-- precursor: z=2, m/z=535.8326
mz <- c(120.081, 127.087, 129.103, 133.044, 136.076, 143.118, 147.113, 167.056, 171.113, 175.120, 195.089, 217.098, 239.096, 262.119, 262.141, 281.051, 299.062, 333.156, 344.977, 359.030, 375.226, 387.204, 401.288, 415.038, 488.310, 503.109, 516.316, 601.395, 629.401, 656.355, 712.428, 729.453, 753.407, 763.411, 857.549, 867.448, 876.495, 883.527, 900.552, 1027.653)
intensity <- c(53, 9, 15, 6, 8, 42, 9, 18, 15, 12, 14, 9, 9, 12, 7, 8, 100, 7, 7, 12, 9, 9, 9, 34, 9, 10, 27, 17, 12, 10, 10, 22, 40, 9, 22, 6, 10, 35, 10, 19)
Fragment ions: 143.118 -> a2, 883.527 -> y7-NH3, 729.453 -> y6, 601.395 -> y5, 129.103 -> y1-H2O, 171.113 -> b2, 712.428 -> y6-NH3, 900.552 -> y7, 488.310 -> y4, 375.226 -> y3, 147.113 -> y1, 262.141 -> y2
Ranked matches:
1. AVK[Carbamyl]QLLLDK (prob. 90%)
PTMs: carbamylation on K3
Molecular formula: C48H87N13O14
Explained intensity: 29%
Cleavages seen: 7 of 8
Order taken from the database: A1-V2

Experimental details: Derived from Enterobacter cloacae. The sample: strain: ATCC 23355; material: cell lysate; extract: streptavidin enrichment of click-labelled proteins. Enzyme used for proteolysis: trypsin. The peptides were measured on Q Exactive Plus. Charge deconvolution was applied to those fragments whose charge was readable.